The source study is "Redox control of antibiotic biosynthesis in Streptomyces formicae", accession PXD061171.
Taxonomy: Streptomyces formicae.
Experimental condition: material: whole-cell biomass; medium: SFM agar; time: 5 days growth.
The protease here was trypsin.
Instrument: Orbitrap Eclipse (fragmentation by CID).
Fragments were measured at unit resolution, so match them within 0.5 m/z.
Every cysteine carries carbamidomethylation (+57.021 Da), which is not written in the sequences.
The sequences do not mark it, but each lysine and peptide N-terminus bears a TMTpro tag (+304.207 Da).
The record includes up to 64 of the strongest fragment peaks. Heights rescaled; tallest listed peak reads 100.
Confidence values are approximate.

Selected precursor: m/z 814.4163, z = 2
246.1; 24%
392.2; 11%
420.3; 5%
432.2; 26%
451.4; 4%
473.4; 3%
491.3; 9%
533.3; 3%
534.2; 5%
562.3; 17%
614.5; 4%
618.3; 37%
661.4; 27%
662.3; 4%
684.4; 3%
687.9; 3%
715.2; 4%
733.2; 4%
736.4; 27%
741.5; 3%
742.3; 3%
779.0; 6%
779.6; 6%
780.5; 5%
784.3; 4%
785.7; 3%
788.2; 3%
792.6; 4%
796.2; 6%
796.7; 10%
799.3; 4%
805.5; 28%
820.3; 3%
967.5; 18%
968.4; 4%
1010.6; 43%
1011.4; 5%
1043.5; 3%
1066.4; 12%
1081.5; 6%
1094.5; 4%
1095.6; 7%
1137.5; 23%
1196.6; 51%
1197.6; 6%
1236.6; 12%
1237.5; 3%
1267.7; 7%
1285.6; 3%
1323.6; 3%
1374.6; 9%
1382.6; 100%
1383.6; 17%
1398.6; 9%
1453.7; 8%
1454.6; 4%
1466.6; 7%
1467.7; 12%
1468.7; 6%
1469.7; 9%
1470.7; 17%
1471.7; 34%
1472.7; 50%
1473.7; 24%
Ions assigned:
246.1	y2
392.2	b1
432.2	y4
473.4	b2-H2O
491.3	b2
562.3	b3
618.3	y6
661.4	b4
662.3	b4 M+1
715.2	y7-H2O
733.2	y7
805.5	prec-H2O²⁺
820.3	y8
967.5	y9
968.4	y9 M+1
1010.6	b7
1011.4	b7 M+1
1066.4	y10
1081.5	b8
1137.5	y11
1196.6	b9
1197.6	b9 M+1
1236.6	y12
1237.5	y12 M+1
1267.7	b10
1382.6	b11
1383.6	b11 M+1
1453.7	b12
1454.6	b12 M+1
Suggested sequence: SVAVFSDADADAR
Est. probability: 99%
Alternative assignments: none in contention
Modified residues: only the fixed ones
Theoretical neutral mass: 1626.8174 Da
Intensity explained: 63%
Backbone bonds with an ion: 12 of 12
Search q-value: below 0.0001
Observed mass: 1626.818 Da
Residues whose order the peaks leave open: none